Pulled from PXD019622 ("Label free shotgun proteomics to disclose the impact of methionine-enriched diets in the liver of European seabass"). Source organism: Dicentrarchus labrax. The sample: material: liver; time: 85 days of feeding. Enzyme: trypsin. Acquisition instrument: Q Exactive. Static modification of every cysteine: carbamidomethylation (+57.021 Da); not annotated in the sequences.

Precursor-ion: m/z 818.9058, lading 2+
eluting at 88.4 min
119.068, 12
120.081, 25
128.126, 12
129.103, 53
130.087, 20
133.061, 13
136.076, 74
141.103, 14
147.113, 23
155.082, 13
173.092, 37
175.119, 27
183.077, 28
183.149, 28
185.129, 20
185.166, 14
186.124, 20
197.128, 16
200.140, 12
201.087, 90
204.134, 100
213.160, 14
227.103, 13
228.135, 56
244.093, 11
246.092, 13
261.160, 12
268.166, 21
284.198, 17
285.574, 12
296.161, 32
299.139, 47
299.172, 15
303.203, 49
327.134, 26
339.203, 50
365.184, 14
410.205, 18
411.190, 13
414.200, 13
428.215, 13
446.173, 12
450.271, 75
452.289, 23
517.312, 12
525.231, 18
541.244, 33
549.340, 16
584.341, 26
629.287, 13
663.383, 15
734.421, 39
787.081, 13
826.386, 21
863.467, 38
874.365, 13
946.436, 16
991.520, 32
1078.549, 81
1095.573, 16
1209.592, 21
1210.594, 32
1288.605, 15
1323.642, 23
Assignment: EAINMSQEANVFVGK (99%)
Theoretical neutral mass: 1635.7927 Da; Precursor error: +2.7 ppm; Bond coverage: 13 of 14; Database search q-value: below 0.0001; Species: Dicentrarchus labrax; Stretches of unproven order: E1-A2
Ions assigned: 147.113 (y1), 204.134 (y2), 303.203 (y3), 450.271 (y4), 549.340 (y5), 663.383 (y6), 734.421 (y7), 863.467 (y8), 991.520 (y9), 1078.549 (y10), 1209.592 (y11), 1323.642 (y12), 201.087 (b2), 428.215 (b4), 129.103 (y1-H2O), 130.087 (y1-NH3), 186.124 (y2-H2O), 183.077 (b2-H2O), 296.161 (b3-H2O), 410.205 (b4-H2O), 411.190 (b4-NH3), 541.244 (b5-H2O), 173.092 (a2), 185.129 (AI internal), 200.140 (IN-CO internal), 228.135 (IN internal), 246.092 (NM internal), 299.172 (AIN internal), 414.200 (EANV internal), 120.081 (imm. F), 1210.594 (y11 isotope)